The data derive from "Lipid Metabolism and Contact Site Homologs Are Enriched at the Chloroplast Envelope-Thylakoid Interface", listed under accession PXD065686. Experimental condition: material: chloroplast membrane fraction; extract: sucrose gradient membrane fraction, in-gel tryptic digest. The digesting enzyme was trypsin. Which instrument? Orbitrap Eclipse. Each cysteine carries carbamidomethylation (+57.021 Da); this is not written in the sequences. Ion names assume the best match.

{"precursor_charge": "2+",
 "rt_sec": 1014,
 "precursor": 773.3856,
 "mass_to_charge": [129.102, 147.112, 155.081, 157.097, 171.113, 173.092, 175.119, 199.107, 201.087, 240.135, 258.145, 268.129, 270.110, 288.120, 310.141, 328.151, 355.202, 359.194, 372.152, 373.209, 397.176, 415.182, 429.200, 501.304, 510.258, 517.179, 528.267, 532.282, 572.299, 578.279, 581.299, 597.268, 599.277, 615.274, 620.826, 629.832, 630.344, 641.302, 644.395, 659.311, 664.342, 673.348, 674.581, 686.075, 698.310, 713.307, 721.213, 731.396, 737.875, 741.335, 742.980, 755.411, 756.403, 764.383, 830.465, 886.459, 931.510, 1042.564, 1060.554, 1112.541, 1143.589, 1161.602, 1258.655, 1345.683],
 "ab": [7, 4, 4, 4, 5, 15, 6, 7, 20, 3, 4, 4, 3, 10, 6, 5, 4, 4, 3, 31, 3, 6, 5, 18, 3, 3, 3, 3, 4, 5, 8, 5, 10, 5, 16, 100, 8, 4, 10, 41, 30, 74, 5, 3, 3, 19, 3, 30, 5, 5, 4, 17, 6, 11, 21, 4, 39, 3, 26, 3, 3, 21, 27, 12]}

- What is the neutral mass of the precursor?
  That works out to 1544.757 Da: (m/z − 1.00728) × 2.

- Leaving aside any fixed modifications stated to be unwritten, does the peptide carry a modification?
  No, nothing to report.

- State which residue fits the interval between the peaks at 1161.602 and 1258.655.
  The spacing of 97.053 matches proline (P), whose residue mass is 97.053.

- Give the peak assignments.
  147.11 y1 +K, 373.21 y3 +PE, 501.30 y4 +K, 630.34 y5 +E, 731.40 y6 +T, 830.47 y7 +V, 931.51 y8 +T, 1060.55 y9 +E, 1161.60 y10 +T, 581.30 y10(2+), 1258.66 y11 +P, 629.83 y11(2+), 1345.68 y12 +S, 673.35 y12(2+), 737.88 y13(2+) +E, 201.09 b2 +AE, 288.12 b3 +S, 129.10 y1-18, 258.15 y2-18, 355.20 y3-18, 1143.59 y10-18, 572.30 y10-18(2+), 620.83 y11-18(2+), 664.34 y12-18(2+), 270.11 b3-18, 578.28 b11-18(2+), 173.09 a2, 764.38 precursor-18(2+), 171.11 internal PT-28, 199.11 internal PT, 310.14 internal PTE-18, 328.15 internal PTE, 359.19 internal TEK, 415.18 internal ESPT, 429.20 internal PTET, 528.27 internal PTETV

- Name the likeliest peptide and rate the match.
  AESPTETVTEKPEK (confidence 99%)

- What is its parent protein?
  DnaJ homologue (P92424, Pisum sativum), residues 454 to 467; it is shared, with other genes numbering 1.